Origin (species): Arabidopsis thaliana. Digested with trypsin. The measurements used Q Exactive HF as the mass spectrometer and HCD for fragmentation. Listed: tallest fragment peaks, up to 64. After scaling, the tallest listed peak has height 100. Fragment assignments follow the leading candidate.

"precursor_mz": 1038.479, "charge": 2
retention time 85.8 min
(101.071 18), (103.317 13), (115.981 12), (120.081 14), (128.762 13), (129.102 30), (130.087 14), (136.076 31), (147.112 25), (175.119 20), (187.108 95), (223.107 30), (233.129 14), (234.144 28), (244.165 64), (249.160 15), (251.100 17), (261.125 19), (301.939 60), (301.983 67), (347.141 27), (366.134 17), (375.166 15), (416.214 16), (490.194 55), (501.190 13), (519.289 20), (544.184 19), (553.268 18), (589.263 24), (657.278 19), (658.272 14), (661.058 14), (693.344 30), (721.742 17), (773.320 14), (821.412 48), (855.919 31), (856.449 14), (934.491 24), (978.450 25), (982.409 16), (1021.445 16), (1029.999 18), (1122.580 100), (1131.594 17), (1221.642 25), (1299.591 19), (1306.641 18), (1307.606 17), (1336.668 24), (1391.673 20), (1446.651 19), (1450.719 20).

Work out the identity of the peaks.
y1 at 147.112, y2 at 234.144, y4 at 519.289, y6 at 693.344, y7 at 821.412, y8 at 934.491, y10 at 1122.580, y11 at 1221.642, y12 at 1336.668, y13 at 1450.719, y15++ at 855.919, b2 at 251.100, b3 at 366.134, y1-H2O at 129.102, y1-NH3 at 130.087, a2 at 223.107, int PYN at 375.166, int LQSS at 416.214, int DPYN at 490.194, int PYNDV at 589.263, Q immonium at 101.071, Y immonium at 136.076

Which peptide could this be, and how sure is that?
1) SYDPYNDVSTLQSSWVSK	firm, 99%